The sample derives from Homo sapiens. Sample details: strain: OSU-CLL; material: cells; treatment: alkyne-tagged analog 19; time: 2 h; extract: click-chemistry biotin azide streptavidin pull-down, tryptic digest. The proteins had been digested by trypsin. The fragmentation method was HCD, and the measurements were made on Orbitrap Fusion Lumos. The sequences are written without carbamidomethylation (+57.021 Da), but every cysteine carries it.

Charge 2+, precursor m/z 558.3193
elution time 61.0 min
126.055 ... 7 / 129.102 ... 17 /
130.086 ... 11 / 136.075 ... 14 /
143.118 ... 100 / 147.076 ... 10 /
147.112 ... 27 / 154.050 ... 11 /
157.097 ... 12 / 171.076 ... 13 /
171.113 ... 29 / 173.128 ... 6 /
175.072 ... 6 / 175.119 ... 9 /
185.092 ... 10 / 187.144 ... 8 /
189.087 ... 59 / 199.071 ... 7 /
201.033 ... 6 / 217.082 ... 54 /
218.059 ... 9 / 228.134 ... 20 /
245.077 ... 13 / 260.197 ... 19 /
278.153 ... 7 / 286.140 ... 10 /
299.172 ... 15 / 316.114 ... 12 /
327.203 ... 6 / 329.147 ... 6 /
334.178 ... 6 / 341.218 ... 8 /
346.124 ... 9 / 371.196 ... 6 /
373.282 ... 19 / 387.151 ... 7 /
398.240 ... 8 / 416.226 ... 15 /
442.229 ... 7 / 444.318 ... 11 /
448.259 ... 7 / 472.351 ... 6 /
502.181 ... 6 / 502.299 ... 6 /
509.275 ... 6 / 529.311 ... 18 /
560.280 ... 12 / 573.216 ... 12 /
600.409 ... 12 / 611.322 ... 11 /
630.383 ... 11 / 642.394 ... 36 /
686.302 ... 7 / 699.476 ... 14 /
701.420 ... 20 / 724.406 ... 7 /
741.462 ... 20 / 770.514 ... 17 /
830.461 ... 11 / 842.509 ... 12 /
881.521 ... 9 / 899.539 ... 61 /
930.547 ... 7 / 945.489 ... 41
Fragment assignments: 147.112 is y1; 260.197 is y2; 373.282 is y3; 472.351 is y4; 600.409 is y5; 699.476 is y6; 770.514 is y7; 217.082 is b2; 346.124 is b3; 129.102 is y1-H2O; 130.086 is y1-NH3; 199.071 is b2-H2O; 189.087 is a2; 299.172 is int. AVQ; 327.203 is int. VQV; 341.218 is int. QVL; 398.240 is int. AVQV
Proposed peptide: SEEAVQVLIK (high, 95%)
Mods: none; Formula: C49H86N12O17; Calculated mass: 1114.6234 Da; Share of listed intensity explained: 31%; Cleavages seen: 8 of 9; Observed mass: 1114.624 Da